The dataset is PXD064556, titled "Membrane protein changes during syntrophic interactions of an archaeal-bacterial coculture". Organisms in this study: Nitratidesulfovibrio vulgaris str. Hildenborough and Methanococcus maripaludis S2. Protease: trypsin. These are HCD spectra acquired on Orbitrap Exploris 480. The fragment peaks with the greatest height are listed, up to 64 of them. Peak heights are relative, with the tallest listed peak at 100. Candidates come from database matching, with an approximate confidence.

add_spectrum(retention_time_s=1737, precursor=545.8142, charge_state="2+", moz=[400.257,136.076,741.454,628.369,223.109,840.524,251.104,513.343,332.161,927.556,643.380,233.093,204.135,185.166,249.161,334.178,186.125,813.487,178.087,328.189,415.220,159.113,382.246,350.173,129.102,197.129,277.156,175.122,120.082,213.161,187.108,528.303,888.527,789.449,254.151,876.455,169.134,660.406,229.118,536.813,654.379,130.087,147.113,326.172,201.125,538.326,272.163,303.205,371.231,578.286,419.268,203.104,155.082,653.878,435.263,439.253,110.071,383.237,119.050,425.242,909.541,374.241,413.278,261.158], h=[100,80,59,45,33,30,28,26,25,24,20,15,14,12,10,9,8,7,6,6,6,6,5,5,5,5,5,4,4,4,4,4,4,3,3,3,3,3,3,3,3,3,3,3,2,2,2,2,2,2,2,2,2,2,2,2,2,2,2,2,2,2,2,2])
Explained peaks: y1-H2O (129.102); y1-NH3 (130.087); imm Y (136.076); y1 (147.113); int PV-CO (169.134); int VI-CO (185.166); y2-H2O (186.125); y2-NH3 (187.108); int PV (197.129); int ID-CO (201.125); y2 (204.135); int VI (213.161); a2 (223.109); int ID (229.118); b2-H2O (233.093); b2 (251.104); int PVG (254.151); y3 (303.205); int DIP (326.172); int VID (328.189); b3-H2O (332.161); b3 (350.173); y7(2+) (371.231); y4-H2O (382.246); y4 (400.257); int SVID (415.220); int DIPV (425.242); y5 (513.343); p-H2O(2+) (536.813); b5 (578.286); y6 (628.369); y7 (741.454); y8 (840.524); y9-H2O (909.541); y9 (927.556)
Match: YSVIDIPVGK - near certain
Molecular formula: C51H83N11O15 | Error: +6.3 ppm | Share of listed intensity explained: 83% | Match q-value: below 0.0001 | Protein: AMP phosphorylase (MMP0327, Q6M0E4) | Position in protein: 278-287 | Species: Methanococcus maripaludis